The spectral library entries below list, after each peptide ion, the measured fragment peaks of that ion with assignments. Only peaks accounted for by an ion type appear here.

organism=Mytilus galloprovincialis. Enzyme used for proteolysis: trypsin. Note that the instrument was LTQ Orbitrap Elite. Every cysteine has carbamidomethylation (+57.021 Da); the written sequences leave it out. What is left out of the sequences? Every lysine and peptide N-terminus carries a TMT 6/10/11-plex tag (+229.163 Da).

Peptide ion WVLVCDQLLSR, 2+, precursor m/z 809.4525
• 133.043 — 7 (Imm-C(cam));
• 175.119 — 24 (y1+);
• 230.170 — 100 (tag ion);
• 245.124 — 9 (y2-NH3+);
• 388.254 — 23 (a1+);
• 404.123 — 21 (internal CDQ);
• 416.249 — 42 (b1+);
• 487.321 — 10 (a2+);
• 515.318 — 33 (b2+);
• 598.367 — 6 (y5-H2O+);
• 616.377 — 62 (y5+);
• 628.401 — 46 (b3+);
• 727.469 — 23 (b4+);
• 891.432 — 7 (y7+);
• 990.501 — 10 (y8+);
• 1002.526 — 20 (b6+);
• 1103.590 — 13 (y9+);
• 1130.581 — 14 (b7+);
• 1202.652 — 24 (y10+)
Reliability: near certain, 99%

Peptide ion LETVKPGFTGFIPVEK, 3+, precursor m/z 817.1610
• 120.081 — 9 (Imm-F);
• 230.170 — 100 (tag ion);
• 315.259 — 10 (a1+);
• 343.254 — 13 (b1+);
• 376.276 — 20 (y1+);
• 472.298 — 17 (b2+);
• 505.318 — 21 (y2+);
• 573.344 — 24 (b3+);
• 604.384 — 10 (y3+);
• 607.289 — 6 (internal PGFTGF);
• 644.419 — 10 (a4+);
• 672.413 — 17 (b4+);
• 687.419 — 6 (internal ETVK);
• 701.439 — 88 (y4+);
• 814.526 — 8 (y5+);
• 1029.671 — 20 (b5+);
• 1420.805 — 7 (y11+);
• 1488.882 — 31 (b10+);
• 1607.950 — 31 (a11+);
• 1635.947 — 16 (b11+)
Reliability: near certain, 99%